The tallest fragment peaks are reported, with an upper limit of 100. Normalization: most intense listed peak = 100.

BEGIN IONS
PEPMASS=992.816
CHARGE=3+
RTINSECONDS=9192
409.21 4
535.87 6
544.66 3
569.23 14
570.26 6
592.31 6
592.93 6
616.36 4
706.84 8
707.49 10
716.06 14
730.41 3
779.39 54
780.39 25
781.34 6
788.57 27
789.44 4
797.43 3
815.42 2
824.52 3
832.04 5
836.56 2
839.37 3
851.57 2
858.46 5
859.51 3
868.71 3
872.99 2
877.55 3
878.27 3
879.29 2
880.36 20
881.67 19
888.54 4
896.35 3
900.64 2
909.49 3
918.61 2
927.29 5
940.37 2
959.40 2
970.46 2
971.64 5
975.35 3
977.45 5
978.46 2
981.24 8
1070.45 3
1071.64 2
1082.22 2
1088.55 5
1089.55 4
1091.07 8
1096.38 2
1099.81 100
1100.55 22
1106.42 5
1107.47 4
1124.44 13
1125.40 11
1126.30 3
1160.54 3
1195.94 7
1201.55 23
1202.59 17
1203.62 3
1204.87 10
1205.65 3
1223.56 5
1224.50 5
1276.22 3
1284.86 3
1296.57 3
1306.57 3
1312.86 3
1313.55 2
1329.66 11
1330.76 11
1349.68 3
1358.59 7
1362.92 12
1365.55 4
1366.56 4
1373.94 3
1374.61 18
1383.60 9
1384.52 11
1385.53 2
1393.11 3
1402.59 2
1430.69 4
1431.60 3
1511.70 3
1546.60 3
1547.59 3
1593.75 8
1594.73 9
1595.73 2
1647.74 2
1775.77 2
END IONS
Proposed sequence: [+229.1629]-VSSINQETIQTYC[+57.0215]VEDTPIC[+57.0215]FSR 99%
Modifications: a TMT 6/10/11-plex tag on the N-terminus, carbamidomethylation on C13 and carbamidomethylation on C20
Formula: C124[13C]4H203N32[15N]O44S2
Explained intensity: 62%
Backbone bonds with an ion: 14 of 22
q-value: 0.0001
Neutral mass: 2975.426 Da
Assignments: {"1099.81": "b17++", "779.39": "y6", "788.57": "b12-H2O++", "780.39": "y6 iso1", "1201.55": "b9", "880.36": "y7", "1202.59": "b9 iso1", "716.06": "b11++", "569.23": "y4", "1124.44": "y9", "1329.66": "b10", "1125.40": "y9 iso1", "1330.76": "b10 iso1", "1204.87": "b19++", "1594.73": "b12 iso1", "1383.60": "y11", "1593.75": "b12", "570.26": "y4 iso1", "1088.55": "b8", "1223.56": "y10", "858.46": "b6", "1224.50": "y10 iso1", "1106.42": "y9-H2O", "977.45": "y8-H2O", "1366.56": "y11-NH3", "1365.55": "y11-H2O", "616.36": "b4", "1089.55": "b8 iso1", "409.21": "y3", "1430.69": "b11", "1431.60": "b11 iso1", "797.43": "b12++", "1547.59": "y12 iso1", "1546.60": "y12", "859.51": "b6 iso1", "730.41": "b5", "1775.77": "y14", "970.46": "b7-NH3", "1647.74": "y13"}

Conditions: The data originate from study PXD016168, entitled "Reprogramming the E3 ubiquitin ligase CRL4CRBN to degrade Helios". The sample was obtained from Homo sapiens. Recorded for this sample: run type: fraction series; strain: Jurkat; material: cells; health: T-cell acute lymphoblastic leukemia cell line; time: 4 hours; tmt channels: vehicle (DMSO) x3, ALV1 1 µM, ALV2 1 µM; fraction: 6. The peptides come from proteins digested with trypsin. The instrument was Orbitrap Fusion Lumos, and the fragmentation method was CID. Low-resolution MS/MS; allow 0.5 m/z on fragment masses.